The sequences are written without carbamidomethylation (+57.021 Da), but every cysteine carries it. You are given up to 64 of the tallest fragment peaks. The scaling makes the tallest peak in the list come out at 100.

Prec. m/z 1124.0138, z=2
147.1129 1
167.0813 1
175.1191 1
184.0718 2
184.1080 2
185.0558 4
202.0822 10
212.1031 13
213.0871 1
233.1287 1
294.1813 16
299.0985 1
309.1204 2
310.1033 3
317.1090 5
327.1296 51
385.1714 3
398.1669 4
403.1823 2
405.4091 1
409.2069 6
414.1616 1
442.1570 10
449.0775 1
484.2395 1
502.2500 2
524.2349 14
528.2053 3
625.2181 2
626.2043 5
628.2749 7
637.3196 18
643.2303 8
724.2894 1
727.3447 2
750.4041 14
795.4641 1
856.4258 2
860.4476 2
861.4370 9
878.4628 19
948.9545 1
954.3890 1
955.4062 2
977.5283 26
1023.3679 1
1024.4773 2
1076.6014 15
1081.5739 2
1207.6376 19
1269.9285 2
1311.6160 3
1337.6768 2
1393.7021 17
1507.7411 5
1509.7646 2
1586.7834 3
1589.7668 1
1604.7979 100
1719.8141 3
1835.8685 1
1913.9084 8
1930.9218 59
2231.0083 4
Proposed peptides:
- NSDPNDPNGEMVVQLLDDFK | near certain, 99%
Mods: none; Elemental formula: C95H147N25O36S; Theoretical neutral mass: 2246.0161 Da; Bonds covered: 17 of 19; Organism: Mus musculus; Precursor neutral mass: 2246.013 Da
Ions assigned:
147.1129 1 y1
167.0813 1 ?
175.1191 1 ?
184.0718 2 b2-H2O
184.1080 2 int PN-CO
185.0558 4 b2-NH3
202.0822 10 b2
212.1031 13 int PN
213.0871 1 int DP
233.1287 1 ?
294.1813 16 y2
299.0985 1 b3-H2O
309.1204 2 ?
310.1033 3 ?
317.1090 5 b3
327.1296 51 int DPN
385.1714 3 ?
398.1669 4 int PNGE
403.1823 2 ?
405.4091 1 ?
409.2069 6 y3
414.1616 1 b4
442.1570 10 int DPND
449.0775 1 ?
484.2395 1 ?
502.2500 2 ?
524.2349 14 y4
528.2053 3 b5
625.2181 2 b6-H2O
626.2043 5 b6-NH3
628.2749 7 int PNGEMV
637.3196 18 y5
643.2303 8 b6
724.2894 1 ?
727.3447 2 ?
750.4041 14 y6
795.4641 1 ?
856.4258 2 ?
860.4476 2 y7-H2O
861.4370 9 y7-NH3
878.4628 19 y7
948.9545 1 ?
954.3890 1 ?
955.4062 2 ?
977.5283 26 y8
1023.3679 1 b10-NH3
1024.4773 2 ?
1076.6014 15 y9
1081.5739 2 ?
1207.6376 19 y10
1269.9285 2 ?
1311.6160 3 ?
1337.6768 2 ?
1393.7021 17 y12
1507.7411 5 y13
1509.7646 2 ?
1586.7834 3 y14-H2O
1589.7668 1 ?
1604.7979 100 y14
1719.8141 3 y15
1835.8685 1 ?
1913.9084 8 y17-NH3
1930.9218 59 y17
2231.0083 4 ?

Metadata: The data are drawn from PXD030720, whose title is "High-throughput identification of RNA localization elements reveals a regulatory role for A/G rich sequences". The sample analysed here came from Mus musculus. Experimental condition: material: RNA pull-down eluate from differentiated neuronal cell lysate; extract: desthiobiotinylated RNA affinity purification. For digestion, trypsin was used. Data acquired on Q Exactive HF. These are deconvoluted peaks, so an ion of higher charge, the precursor included, can appear at its 1+ m/z.